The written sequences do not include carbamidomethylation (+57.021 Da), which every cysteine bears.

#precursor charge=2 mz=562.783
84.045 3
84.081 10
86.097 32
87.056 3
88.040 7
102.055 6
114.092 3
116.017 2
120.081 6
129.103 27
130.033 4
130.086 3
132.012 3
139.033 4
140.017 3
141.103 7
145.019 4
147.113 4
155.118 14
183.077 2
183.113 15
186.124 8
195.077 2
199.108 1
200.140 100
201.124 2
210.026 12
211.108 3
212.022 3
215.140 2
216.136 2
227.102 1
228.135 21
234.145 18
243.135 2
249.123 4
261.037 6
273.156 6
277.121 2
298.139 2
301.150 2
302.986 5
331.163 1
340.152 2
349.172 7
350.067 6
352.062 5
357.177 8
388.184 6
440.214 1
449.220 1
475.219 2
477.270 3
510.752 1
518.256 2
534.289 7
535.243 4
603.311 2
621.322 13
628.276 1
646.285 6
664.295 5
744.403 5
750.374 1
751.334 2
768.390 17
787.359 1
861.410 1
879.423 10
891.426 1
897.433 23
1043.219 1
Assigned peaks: 84.045 -> imm. E-H2O; 84.081 -> imm. K-NH3; 86.097 -> imm. L/I; 87.056 -> a1; 88.040 -> imm. D; 102.055 -> imm. E; 120.081 -> imm. F; 129.103 -> y1-H2O; 130.086 -> y1-NH3; 147.113 -> y1; 186.124 -> internal GK; 200.140 -> a2; 211.108 -> b2-NH3; 215.140 -> internal IE-CO; 216.136 -> y2-H2O; 228.135 -> b2; 234.145 -> y2; 243.135 -> internal IE; 249.123 -> internal EF-CO; 273.156 -> internal SGK; 277.121 -> internal EF; 301.150 -> internal GKD; 331.163 -> y3-H2O; 340.152 -> b3-NH3; 349.172 -> y3; 357.177 -> b3; 388.184 -> internal SGKD; 440.214 -> y8-H2O++; 449.220 -> y8++; 477.270 -> y4; 534.289 -> y5; 603.311 -> y6-H2O; 621.322 -> y6; 750.374 -> y7-H2O; 768.390 -> y7; 879.423 -> y8-H2O; 891.426 -> b8; 897.433 -> y8
Putative peptide: NIEFSGKDSK, probability 0.99
Modifications: none
Formula: C48H77N13O18
Share of listed intensity explained: 73%
Cleavages seen: 8 of 9
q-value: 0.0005
Residues the ladder does not order: N1-I2

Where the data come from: Enzymatic digestion was performed using trypsin. The instrument was Q Exactive HF, and the fragmentation method was HCD.